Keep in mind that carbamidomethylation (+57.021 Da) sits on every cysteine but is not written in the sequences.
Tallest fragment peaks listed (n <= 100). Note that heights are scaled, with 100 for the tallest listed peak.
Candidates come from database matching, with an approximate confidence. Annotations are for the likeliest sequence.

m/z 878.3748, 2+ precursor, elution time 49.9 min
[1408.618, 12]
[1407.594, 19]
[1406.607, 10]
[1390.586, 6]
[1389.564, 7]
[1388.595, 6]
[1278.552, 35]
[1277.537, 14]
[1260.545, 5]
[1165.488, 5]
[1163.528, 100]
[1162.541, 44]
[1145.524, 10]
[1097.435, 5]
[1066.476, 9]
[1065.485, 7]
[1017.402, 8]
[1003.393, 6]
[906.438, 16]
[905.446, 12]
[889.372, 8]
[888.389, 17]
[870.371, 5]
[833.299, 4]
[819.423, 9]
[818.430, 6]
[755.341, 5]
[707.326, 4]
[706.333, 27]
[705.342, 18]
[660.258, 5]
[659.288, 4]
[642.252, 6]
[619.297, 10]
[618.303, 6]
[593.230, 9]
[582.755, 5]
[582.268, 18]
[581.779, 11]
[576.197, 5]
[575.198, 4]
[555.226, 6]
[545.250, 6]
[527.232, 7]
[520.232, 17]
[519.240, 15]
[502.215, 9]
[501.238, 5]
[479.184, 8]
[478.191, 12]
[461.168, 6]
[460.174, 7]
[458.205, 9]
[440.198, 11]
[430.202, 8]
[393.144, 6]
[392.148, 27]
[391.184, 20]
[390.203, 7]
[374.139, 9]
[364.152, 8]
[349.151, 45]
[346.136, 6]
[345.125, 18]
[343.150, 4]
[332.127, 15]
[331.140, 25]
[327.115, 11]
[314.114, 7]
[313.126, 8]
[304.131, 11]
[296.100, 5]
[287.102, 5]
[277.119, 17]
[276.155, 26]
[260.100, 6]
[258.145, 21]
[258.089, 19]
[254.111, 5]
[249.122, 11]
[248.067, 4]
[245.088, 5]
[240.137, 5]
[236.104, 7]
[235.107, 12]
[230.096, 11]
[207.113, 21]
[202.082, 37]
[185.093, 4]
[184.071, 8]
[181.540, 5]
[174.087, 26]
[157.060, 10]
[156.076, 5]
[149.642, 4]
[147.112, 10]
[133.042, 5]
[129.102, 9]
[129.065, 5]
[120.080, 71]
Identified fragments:
147.112,y1
276.155,y2
391.184,y3
520.232,y4
619.297,y5
706.333,y6
819.423,y7
906.438,y8
1066.476,y9
1163.528,y10
582.268,y10^2
1278.552,y11
1407.594,y12
202.082,b2
349.151,b3
478.191,b4
593.230,b5
129.102,y1-H2O
258.145,y2-H2O
502.215,y4-H2O
1145.524,y10-H2O
1260.545,y11-H2O
1389.564,y12-H2O
1390.586,y12-NH3
184.071,b2-H2O
331.140,b3-H2O
332.127,b3-NH3
460.174,b4-H2O
461.168,b4-NH3
576.197,b5-NH3
174.087,a2
207.113,internal-SF-CO
230.096,internal-PC-CO
235.107,internal-SF
249.122,internal-FE-CO
258.089,internal-PC
277.119,internal-FE
327.115,internal-PCS-H2O
345.125,internal-PCS
364.152,internal-SFE
374.139,internal-FED-H2O
392.148,internal-FED
458.205,internal-PCSL
120.080,immonium F
133.042,immonium C(cam)
Assignment: NSFEDPCSLSVEN(deam)EK (good, 95%)
Mods: deamidation on N13
Chemical formula: C72H110N18O31S
Precursor mass error: +2.6 ppm
Order taken from the database: N1-S2

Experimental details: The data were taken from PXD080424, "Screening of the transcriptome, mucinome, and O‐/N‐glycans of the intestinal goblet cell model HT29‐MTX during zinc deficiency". The sample was taken from Homo sapiens. The digest was prepared with trypsin. These are HCD spectra acquired on Orbitrap Eclipse.